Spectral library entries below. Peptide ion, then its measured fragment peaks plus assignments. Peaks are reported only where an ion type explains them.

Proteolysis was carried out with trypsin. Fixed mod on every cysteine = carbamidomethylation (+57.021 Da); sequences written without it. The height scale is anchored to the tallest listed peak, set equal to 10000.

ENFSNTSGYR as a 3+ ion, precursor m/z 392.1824
<175.120, 6561> "y1"
<244.094, 3275> "b2"
<395.203, 10000> "y3"
<482.226, 5811> "y4"
<583.278, 1637> "y5"
Est. probability: 0.99

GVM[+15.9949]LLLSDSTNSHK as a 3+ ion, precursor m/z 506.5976
<284.173, 3188> "y2"
<304.137, 8251> "b3"
<371.210, 5072> "y3"
<374.212, 6066> "internal M[+15.9949]LL"
<417.219, 3033> "b4"
<485.249, 2408> "y4"
<530.305, 1456> "b5"
<586.290, 2825> "y5"
<673.318, 3223> "y6"
<788.342, 4592> "y7"
<875.380, 10000> "y8"
<988.461, 7500> "y9"
<1101.533, 1976> "y10"
Est. probability: 0.99

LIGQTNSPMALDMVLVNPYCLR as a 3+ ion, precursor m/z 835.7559
<86.093, 2078> "immonium L/I"
<431.196, 1488> "internal MALD"
<696.365, 907> "b7-H2O"
<697.343, 1107> "b7-NH3"
<708.358, 7266> "y5"
<714.364, 1448> "b7"
<805.352, 1013> "y6-NH3"
<811.435, 911> "b8"
<822.385, 10000> "y6"
<921.465, 8018> "y7"
<942.479, 1646> "b9"
<996.471, 1055> "b10-NH3"
<1013.500, 1121> "b10"
<1034.538, 4788> "y8"
<1126.590, 1107> "b11"
<1223.589, 1108> "b12-H2O"
<1241.616, 4155> "b12"
<1372.677, 1266> "b13"
<1379.699, 1107> "y11"
<1471.746, 964> "b14"
Est. probability: 0.99